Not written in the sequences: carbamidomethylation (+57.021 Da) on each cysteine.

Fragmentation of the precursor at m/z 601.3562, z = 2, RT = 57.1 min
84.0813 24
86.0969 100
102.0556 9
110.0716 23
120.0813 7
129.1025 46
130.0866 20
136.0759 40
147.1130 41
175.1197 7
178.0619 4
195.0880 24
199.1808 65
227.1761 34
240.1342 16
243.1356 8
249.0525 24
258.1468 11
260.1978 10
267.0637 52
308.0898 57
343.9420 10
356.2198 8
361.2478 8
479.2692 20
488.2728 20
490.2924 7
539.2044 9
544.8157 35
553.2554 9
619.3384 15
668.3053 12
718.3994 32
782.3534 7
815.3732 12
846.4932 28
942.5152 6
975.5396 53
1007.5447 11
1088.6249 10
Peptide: ILEKVEETIK
Confidence in the match: 99%
Modifications: none | Error: +1.1 ppm | Protein match: Heat shock 70 kDa protein cognate 4 (8027107, B7PAR6) | Protein's organism: Ixodes scapularis
Peak identities: y1 147.1130; y2 260.1978; y3 361.2478; y4 490.2924; y5 619.3384; y6 718.3994; y7 846.4932; y8 975.5396; y8²⁺ 488.2728; y9 1088.6249; y9²⁺ 544.8157; b2 227.1761; b3 356.2198; b8 942.5152; y1-H2O 129.1025; y1-NH3 130.0866; y8-H2O²⁺ 479.2692; a2 199.1808; internal EK-H2O 240.1342; internal LE 243.1356; internal EK 258.1468; imm. K-NH3 84.0813; imm. L/I 86.0969; imm. E 102.0556

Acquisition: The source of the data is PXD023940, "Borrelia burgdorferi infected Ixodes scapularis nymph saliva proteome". Recorded for this sample: organism: Ixodes scapularis; material: saliva. The proteins were cleaved with trypsin. Mass spectrometer: Q Exactive.